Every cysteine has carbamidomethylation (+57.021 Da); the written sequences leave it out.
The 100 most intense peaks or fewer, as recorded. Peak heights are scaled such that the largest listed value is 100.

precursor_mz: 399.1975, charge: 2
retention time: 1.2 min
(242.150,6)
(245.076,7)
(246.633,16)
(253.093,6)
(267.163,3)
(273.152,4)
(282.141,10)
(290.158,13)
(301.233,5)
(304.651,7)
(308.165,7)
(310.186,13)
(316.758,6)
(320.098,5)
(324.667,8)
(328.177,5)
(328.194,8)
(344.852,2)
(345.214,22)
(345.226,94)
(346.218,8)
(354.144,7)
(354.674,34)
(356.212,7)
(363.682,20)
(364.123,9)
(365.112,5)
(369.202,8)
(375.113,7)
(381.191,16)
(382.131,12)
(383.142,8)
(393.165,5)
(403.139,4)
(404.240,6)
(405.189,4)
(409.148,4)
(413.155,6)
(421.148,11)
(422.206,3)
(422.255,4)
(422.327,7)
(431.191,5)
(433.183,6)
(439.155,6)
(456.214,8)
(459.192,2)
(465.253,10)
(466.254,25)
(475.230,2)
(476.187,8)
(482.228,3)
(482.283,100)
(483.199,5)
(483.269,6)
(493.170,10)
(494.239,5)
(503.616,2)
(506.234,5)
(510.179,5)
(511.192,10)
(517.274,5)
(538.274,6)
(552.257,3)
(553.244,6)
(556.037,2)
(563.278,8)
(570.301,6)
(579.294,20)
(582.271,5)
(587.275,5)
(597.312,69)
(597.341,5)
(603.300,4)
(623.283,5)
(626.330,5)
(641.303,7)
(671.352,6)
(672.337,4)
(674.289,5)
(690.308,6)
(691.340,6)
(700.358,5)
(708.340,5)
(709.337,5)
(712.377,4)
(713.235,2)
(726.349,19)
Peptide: AEDHGIR, probability 98%
Mods: none
Theoretical neutral mass: 796.3828 Da
Mass error: -2.9 ppm
Share of listed intensity explained: 47%
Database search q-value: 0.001
Source protein: Methyltransferase (CCNA_01056, A0A0H3C6D5)
Protein positions: 134-140
Taxon: Caulobacter vibrioides
Neutral mass: 796.380 Da
Order not fixed by the main ion series: G5-I6
Peak assignments:
int ED: 245.076
int DH: 253.093
y5-H2O++: 290.158
y3-NH3: 328.194
y3: 345.226
y6-H2O++: 354.674
y6++: 363.682
int EDHG: 439.155
y4-NH3: 465.253
y4: 482.283
y5-H2O: 579.294
y5: 597.312
b6: 623.283
y6-H2O: 708.340
y6-NH3: 709.337
y6: 726.349

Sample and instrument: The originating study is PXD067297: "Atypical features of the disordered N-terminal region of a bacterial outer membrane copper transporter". Organism(s): Caulobacter vibrioides NA1000. Sample conditions: strain: NA1000; medium: PYE. Proteolysis: trypsin. Data were collected on timsTOF Pro.